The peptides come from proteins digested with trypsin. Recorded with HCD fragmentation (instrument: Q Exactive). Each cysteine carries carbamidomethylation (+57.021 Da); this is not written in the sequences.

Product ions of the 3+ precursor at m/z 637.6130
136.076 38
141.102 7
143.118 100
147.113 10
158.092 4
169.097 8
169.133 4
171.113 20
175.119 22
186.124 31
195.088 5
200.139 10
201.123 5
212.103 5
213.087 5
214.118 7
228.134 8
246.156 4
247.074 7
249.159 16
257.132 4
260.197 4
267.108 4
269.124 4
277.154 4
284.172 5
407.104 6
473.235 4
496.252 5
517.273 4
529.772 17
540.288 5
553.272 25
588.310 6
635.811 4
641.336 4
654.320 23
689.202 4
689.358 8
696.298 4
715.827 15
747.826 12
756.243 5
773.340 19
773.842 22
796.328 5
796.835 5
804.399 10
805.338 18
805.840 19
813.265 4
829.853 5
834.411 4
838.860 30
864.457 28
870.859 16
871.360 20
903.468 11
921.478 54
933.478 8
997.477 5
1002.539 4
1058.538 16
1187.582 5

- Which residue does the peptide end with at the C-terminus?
  The residue is arginine (R).

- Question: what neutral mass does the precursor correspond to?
  1909.817 Da [(m/z − 1.00728) × 3].

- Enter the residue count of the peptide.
  Its length is 17 residues.

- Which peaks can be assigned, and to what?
  175.12,y1 +R
246.16,y2 +A
496.25,y4 +SY
553.27,y5 +G
654.32,y6 +T
864.46,y8 +PL
921.48,y9 +G
1058.54,y10 +H
529.77,y10 2+
1187.58,y11 +E
747.83,y13 2+ +CM[Oxidation]
805.34,y14 2+ +D
870.86,y15 2+ +M
171.11,b2 +GI
158.09,y1-NH3
903.47,y9-H2O
715.83,y13-CH4SO 2+
773.34,y14-CH4SO 2+
796.33,y14-H2O 2+
838.86,y15-CH4SO 2+
143.12,a2
195.09,int(HG)
247.07,int(MD)
267.11,int(EH)
407.10,int(MDC)
136.08,immonium Y
773.84,y14-CH4SO 2+ iso1
796.84,y14-H2O 2+ iso1
805.84,y14 2+ iso1
871.36,y15 2+ iso1

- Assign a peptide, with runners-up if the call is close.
  - GIMDCM[Oxidation]EHGPLTGSYAR (99%)

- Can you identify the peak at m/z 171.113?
  The peak at m/z 171.113 is the ion b2, which here means the first 2 residues (GI), charge 1+.

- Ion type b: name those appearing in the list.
  b2.

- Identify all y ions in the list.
  y1, y2, y4, y5, y6, y8, y9, y10, y11, y13, y14 and y15.